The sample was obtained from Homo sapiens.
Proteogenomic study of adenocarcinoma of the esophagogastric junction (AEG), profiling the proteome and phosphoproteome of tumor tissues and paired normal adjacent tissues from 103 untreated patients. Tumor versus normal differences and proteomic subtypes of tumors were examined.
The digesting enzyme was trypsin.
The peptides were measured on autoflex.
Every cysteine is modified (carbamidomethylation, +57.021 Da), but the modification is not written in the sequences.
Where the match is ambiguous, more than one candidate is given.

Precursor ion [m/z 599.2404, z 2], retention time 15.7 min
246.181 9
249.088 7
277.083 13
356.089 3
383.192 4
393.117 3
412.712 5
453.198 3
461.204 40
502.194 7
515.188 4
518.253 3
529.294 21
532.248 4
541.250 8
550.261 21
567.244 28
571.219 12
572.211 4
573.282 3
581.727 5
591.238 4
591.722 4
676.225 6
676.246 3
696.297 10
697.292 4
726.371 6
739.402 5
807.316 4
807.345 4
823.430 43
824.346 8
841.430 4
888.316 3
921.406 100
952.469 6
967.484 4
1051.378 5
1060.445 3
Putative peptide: M[Oxidation]EPQS[Phospho]PGEVK 99%
PTMs: oxidation on M1 and phosphorylation on S5
Elemental formula: C46H77N12O21PS
Monoisotopic mass: 1196.4785 Da
Explained intensity: 80%
Cleavages seen: 6 of 9
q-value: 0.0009
From protein: Histone-lysine N-methyltransferase MECOM (MECOM, Q03112)
Location: 722-731
Residues whose order the peaks leave open: M1-E2, P6-E8
Annotated peaks: y2 (246.181), y5 (529.294), y6 (696.297), y7 (824.346), y8 (921.406), y8++ (461.204), b2 (277.083), b4 (502.194), b9 (1051.378), y7-H3PO4 (726.371), y7-NH3 (807.316), y8-H3PO4 (823.430), y9-H3PO4 (952.469), b5-H3PO4 (571.219), a2 (249.088), prec-H3PO4++ (550.261), prec-CH4SO++ (567.244), internal PGEV (383.192), internal PQS[Phospho] (393.117)